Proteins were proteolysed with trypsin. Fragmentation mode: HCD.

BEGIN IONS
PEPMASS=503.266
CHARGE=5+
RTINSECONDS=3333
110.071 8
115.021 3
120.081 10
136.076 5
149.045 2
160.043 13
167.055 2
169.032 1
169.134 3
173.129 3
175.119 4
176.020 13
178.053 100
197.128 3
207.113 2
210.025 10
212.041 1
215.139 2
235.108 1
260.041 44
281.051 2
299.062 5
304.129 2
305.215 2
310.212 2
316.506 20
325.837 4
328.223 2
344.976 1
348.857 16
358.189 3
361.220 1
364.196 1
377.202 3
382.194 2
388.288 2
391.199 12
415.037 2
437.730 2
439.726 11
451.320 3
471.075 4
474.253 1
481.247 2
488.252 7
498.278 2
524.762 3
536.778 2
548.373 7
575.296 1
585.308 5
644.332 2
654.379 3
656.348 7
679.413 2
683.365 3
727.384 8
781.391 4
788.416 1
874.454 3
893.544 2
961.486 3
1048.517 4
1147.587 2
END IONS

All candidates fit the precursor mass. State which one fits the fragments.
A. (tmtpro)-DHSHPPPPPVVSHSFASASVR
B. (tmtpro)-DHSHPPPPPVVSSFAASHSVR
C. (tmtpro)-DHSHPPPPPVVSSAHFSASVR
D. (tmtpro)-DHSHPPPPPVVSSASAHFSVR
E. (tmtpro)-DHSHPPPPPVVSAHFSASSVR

(B)
Number of matched b and y ions: 17 for A, 23 for B, 19 for C, 19 for D and 18 for E.

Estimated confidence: 0.99
Interpreted peaks: 175.119 = y1 +R, 361.220 = y3 +SV, 498.278 = y4 +H, 585.308 = y5 +S, 656.348 = y6 +A, 727.384 = y7 +A, 364.196 = y7^2, 874.454 = y8 +F, 437.730 = y8^2, 961.486 = y9 +S, 481.247 = y9^2, 1048.517 = y10 +S, 524.762 = y10^2, 1147.587 = y11 +V, 644.332 = b3 +(tmtpro)-DHS, 781.391 = b4 +H, 391.199 = b4^2, 439.726 = b5^2 +P, 488.252 = b6^2 +P, 325.837 = b6^3, 536.778 = b7^2 +P, 358.189 = b7^3, 683.365 = b10^2 +PPV, 382.194 = b4-H2O^2, 110.071 = Imm-H, 120.081 = Imm-F, 305.215 = cleaved tag